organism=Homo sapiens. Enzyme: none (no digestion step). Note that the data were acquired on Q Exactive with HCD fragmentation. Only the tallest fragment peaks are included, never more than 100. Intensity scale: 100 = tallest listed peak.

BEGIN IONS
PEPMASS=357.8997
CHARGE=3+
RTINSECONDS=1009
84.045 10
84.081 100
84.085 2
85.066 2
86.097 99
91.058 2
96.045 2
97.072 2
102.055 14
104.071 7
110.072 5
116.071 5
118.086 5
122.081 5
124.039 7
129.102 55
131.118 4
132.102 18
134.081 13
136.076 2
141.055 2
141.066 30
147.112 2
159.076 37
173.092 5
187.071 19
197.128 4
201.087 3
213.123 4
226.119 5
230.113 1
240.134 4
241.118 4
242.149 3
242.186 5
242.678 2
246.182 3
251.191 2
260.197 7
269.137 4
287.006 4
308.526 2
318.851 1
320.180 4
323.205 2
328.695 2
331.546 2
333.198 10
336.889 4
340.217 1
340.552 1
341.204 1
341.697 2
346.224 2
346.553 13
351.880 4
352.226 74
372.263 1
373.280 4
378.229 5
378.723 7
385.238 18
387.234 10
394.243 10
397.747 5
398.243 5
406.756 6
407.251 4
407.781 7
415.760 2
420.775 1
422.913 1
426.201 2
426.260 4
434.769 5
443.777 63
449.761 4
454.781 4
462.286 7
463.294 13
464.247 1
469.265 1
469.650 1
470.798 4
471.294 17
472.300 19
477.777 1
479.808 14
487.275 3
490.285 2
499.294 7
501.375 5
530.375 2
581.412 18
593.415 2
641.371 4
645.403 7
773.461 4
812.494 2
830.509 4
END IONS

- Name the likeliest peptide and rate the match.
  KEANKKLKL
Certainty: almost certain, 99%

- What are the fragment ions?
  84.081 -> imm. K-NH3, 86.097 -> imm. L/I, 352.226 -> precursor-NH3+++, 472.300 -> y8++, 132.102 -> y1, 102.055 -> imm. E, 463.294 -> y8-H2O++, 84.045 -> imm. E-H2O, 407.781 -> y7++, 462.286 -> b8-NH3++, 260.197 -> y2, 406.756 -> b7++, 242.186 -> y2-H2O, 501.375 -> y4, 398.243 -> b7-NH3++, 397.747 -> b7-H2O++, 240.134 -> b2-H2O, 241.118 -> b2-NH3, 373.280 -> y3, 470.798 -> b8++, 426.201 -> b4-NH3, 812.494 -> b7, 341.697 -> b6-NH3++, 242.678 -> y4-NH3++, 251.191 -> y4++, 372.263 -> y6++, 341.204 -> b6-H2O++